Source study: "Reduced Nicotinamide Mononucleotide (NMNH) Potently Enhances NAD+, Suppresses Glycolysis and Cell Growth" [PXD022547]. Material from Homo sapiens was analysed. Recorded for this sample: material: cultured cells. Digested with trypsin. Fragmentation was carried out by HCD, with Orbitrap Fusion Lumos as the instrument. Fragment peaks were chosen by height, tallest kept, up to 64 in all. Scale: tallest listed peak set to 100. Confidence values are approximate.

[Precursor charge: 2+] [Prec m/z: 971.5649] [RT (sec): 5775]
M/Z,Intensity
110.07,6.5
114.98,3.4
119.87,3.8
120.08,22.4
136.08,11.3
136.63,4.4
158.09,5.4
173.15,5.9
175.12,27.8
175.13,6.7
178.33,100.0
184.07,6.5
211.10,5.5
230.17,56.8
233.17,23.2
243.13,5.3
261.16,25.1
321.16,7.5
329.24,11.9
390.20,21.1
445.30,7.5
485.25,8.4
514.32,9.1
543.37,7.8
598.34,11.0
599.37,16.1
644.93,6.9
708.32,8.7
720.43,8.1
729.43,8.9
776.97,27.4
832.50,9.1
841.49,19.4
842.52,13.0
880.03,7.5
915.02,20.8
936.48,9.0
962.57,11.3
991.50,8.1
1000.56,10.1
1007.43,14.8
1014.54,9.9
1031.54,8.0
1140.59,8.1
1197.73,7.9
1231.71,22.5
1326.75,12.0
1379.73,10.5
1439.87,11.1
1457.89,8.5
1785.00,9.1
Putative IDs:
1. LFELLEK(tmt)EILFYR: 0.99
PTMs: a TMT 6/10/11-plex tag on K7; Monoisotopic mass: 1941.1178 Da; Precursor mass error: -1.3 ppm; From protein: SWI/SNF-related matrix-associated actin-dependent regulator of chromatin subfamily A member 5 (SMARCA5, O60264); Neutral mass: 1941.115 Da
Interpreted peaks:
- imm. F, 120.08
- imm. Y, 136.08
- y1-NH3, 158.09
- y1, 175.12
- cleaved tag, 230.17
- a2, 233.17
- EL internal, 243.13
- b2, 261.16
- y2-NH3, 321.16
- b3, 390.20
- y3, 485.25
- y4, 598.34
- y7²⁺, 599.37
- y9²⁺, 720.43
- b10²⁺, 729.43
- y10²⁺, 776.97
- y11²⁺, 841.49
- y12²⁺, 915.02
- p-H2O²⁺, 962.57
- y7, 1197.73
- b8, 1231.71
- y8, 1326.75
- y9, 1439.87
- b10, 1457.89